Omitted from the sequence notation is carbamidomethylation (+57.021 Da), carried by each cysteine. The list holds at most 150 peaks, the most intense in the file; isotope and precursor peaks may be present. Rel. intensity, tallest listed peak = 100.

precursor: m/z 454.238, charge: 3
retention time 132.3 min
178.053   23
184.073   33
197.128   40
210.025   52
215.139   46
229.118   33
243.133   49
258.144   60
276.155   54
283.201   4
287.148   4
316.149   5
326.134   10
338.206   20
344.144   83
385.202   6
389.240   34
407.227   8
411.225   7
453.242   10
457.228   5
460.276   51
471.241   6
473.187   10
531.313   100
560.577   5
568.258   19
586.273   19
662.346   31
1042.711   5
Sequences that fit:
  EILDDLMAAIEK - 99%
Modifications: none; Formula: C59H101N13O21S; Calculated mass: 1359.6956 Da; Bond coverage: 9 of 11; Protein match: Apolipoprotein B-100 (LOC106571178, A0A1S3M854); Position in protein: 3148-3159
Assigned peaks: a2 = 215.139; int. LD = 229.118; b2 = 243.133; y2-H2O = 258.144; y2 = 276.155; b3-H2O = 338.206; int. LDD = 344.144; y3 = 389.240; y11³⁺ = 411.225; int. ILDD = 457.228; y4 = 460.276; b4 = 471.241; y5 = 531.313; b5-H2O = 568.258; b5 = 586.273; y6 = 662.346

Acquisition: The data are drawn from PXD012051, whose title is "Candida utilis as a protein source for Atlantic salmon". Organism(s): Salmo salar. Conditions of this sample: material: blood plasma. Digestion protease: trypsin. Measurements were performed with Q Exactive as the instrument.